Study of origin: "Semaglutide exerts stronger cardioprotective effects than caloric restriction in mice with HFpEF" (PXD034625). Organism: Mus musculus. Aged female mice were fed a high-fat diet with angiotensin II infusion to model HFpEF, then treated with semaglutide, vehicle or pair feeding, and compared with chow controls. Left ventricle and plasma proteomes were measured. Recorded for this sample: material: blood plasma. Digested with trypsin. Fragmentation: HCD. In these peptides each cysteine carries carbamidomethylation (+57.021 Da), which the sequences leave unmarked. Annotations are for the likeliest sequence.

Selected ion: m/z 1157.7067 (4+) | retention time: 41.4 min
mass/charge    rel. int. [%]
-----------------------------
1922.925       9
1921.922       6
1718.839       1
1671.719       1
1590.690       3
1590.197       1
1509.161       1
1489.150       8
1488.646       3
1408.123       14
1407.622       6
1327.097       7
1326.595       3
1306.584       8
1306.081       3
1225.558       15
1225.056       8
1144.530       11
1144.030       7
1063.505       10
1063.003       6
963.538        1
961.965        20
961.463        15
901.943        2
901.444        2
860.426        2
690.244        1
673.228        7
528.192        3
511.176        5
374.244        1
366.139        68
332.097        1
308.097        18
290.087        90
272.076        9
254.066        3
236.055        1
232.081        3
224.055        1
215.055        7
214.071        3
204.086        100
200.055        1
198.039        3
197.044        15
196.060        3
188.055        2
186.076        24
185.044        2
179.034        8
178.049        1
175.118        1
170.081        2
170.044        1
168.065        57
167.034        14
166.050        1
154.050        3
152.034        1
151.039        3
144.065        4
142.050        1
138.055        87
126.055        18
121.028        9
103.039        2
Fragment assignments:
m/z 175.118: y1 +R
m/z 374.244: b3 +LLF
m/z 963.538: b9
m/z 138.055: HexNAc fragment oxonium
m/z 144.065: HexNAc fragment oxonium
m/z 168.065: HexNAc-2H2O oxonium
m/z 186.076: HexNAc-H2O oxonium
m/z 204.086: HexNAc oxonium
m/z 290.087: NeuGc-H2O oxonium
m/z 308.097: NeuGc oxonium
m/z 366.139: HexHexNAc oxonium
m/z 528.192: Hex2HexNAc oxonium
m/z 961.463: Y1^2
m/z 1063.003: Y2^2
m/z 1144.030: Y3^2
m/z 1225.056: Y4^2
m/z 1306.081: Y5^2
m/z 1718.839: Y0
m/z 1921.922: Y1
m/z 961.965: Y1^2 13C
m/z 1063.505: Y2^2 13C
m/z 1144.530: Y3^2 13C
m/z 1225.558: Y4^2 13C
m/z 1306.584: Y5^2 13C
m/z 1922.925: Y1 13C
Candidates:
#1 LLFVGPQHAGN(+2908.98)YSCR [0.90]
Elemental formula: C185H291N31O103S; Precursor error: -5.0 ppm; Cleavages seen: 3 of 14; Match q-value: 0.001; Protein: Alpha-1B-glycoprotein (A1bg, Q19LI2); Organism: Mus musculus; Precursor neutral mass: 4626.798 Da; Residues whose order the peaks leave open: L1-F3, V4-A9, G10-C14